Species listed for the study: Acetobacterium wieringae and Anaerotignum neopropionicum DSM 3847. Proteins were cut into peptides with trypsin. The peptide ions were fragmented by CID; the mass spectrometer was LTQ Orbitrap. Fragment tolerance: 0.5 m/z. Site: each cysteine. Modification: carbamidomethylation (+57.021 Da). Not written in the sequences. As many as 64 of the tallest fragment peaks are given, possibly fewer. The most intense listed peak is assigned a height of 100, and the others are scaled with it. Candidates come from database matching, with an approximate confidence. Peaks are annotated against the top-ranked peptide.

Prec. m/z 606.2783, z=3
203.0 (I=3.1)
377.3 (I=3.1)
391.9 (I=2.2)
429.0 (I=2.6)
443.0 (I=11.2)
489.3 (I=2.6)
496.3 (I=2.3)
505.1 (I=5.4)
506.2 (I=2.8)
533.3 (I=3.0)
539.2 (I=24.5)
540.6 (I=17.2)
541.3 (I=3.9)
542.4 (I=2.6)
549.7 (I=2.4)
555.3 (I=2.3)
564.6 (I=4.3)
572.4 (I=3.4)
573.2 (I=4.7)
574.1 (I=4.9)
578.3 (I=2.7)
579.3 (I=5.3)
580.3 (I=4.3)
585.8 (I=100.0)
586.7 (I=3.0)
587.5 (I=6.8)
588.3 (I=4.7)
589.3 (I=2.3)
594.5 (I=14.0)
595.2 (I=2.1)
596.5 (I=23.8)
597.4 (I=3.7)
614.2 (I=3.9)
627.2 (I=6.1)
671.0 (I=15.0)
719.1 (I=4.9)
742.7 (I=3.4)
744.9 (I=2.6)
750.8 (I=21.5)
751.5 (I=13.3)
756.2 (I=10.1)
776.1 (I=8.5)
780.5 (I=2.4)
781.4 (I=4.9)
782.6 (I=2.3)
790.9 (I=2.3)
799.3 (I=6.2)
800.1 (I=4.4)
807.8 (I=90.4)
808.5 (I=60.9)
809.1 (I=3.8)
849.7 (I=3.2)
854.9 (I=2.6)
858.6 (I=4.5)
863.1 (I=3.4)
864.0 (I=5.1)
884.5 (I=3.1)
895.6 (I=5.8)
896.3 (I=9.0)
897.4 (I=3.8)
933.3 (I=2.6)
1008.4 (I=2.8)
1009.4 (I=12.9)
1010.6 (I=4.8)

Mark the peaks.
ion	m/z
y(5)+	627.2
y(6)+ +E	756.2
y(7)++ +K	443.0
y(9)++ +PV	540.6
y(10)++ +M[+15.9949]	614.2
y(11)++ +I	671.0
y(12)++ +C	750.8
y(13)++ +N	807.8
y(13)+++	539.2
b(2)+ +TT	203.0
b(8)+	933.3

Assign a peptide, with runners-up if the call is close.
TTNCIM[+15.9949]PVKESYSDR, 0.99

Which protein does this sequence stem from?
Hydroxylamine reductase (hcp_1, A0A1F2PKQ6, Acetobacterium wieringae), residues 277 to 291 (other genes whose proteins hold it: 1).

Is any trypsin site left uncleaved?
Uncut after K9; total 1.